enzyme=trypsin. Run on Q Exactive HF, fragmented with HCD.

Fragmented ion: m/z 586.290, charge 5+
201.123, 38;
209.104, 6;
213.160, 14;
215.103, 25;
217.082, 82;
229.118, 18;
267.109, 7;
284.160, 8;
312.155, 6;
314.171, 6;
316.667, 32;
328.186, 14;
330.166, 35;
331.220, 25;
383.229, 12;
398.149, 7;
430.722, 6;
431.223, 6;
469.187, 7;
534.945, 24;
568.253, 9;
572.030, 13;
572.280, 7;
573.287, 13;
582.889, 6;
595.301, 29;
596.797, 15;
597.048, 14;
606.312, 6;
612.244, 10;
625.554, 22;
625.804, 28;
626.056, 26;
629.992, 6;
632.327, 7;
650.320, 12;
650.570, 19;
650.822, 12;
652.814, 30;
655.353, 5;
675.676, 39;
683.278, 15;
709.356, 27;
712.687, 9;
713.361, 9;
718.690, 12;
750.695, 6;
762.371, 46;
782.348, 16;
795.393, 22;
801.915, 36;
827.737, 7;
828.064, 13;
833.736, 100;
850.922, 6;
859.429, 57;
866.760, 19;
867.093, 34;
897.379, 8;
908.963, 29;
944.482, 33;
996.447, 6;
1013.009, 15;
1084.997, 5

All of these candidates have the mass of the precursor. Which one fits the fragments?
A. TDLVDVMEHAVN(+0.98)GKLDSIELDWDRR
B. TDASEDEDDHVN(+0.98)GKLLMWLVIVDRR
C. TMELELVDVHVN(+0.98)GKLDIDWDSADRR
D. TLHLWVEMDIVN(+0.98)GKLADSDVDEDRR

Candidate A: TDLVDVMEHAVN(+0.98)GKLDSIELDWDRR.

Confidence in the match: 0.99
Peak annotations: {"internal SI": 201.123, "internal HA": 209.104, "internal LV": 213.160, "internal VD": 215.103, "b2": 217.082, "internal DL": 229.118, "internal EH": 267.109, "b3-H2O": 312.155, "internal VDV": 314.171, "y4++": 316.667, "internal DLV": 328.186, "b3": 330.166, "y2": 331.220, "internal MEH": 398.149, "y6++": 430.722, "y6++ isotope": 431.223, "internal MEHA": 469.187, "y13+++": 534.945, "y14+++": 573.287, "p-NH3^5": 582.889, "y9++": 595.301, "y15+++": 606.312, "y16+++": 629.992, "y4": 632.327, "y10++": 652.814, "y17+++": 675.676, "y11++": 709.356, "y18+++": 718.690, "y19+++": 762.371, "y20+++": 795.393, "y13++": 801.915, "b22+++": 828.064, "y21+++": 833.736, "y14-NH3++": 850.922, "y14++": 859.429, "y22+++": 866.760, "y22+++ isotope": 867.093, "y15++": 908.963, "y16++": 944.482, "y17++": 1013.009}